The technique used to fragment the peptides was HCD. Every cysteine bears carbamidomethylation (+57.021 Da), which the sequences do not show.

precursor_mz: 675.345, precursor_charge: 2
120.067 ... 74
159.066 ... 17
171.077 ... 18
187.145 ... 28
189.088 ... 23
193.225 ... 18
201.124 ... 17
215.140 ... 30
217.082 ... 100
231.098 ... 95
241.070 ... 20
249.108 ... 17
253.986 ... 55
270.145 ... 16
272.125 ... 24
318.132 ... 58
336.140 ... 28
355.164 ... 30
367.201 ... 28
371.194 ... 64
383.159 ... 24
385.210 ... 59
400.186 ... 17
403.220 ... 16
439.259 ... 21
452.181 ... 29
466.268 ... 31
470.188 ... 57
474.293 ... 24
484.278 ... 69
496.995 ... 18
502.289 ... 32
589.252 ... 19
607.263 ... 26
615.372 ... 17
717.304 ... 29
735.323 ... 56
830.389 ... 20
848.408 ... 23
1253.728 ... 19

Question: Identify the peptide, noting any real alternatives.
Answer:
1. LTSTVLQN(deam)GVSET - fairly high, 95%

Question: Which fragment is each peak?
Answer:
120.067: y1
171.077: int(TS-H2O)
187.145: a2
189.088: int(TS)
201.124: int(TV)
215.140: b2
217.082: int(SE)
231.098: y2-H2O
249.108: y2
272.125: int(N(deam)GV)
318.132: y3-H2O
336.140: y3
385.210: b4-H2O
400.186: int(QN(deam)GV)
403.220: b4
474.293: a5
484.278: b5-H2O
502.289: b5
589.252: y6-H2O
607.263: y6
615.372: b6
717.304: y7-H2O
735.323: y7
830.389: y8-H2O
848.408: y8

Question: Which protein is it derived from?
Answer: RNA polymerase II-associated protein 1 (RPAP1, Q9BWH6), residues 1381 to 1393.

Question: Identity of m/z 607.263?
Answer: m/z 607.263, ion y6, the last 6 residues (NGVSET), charge 1+.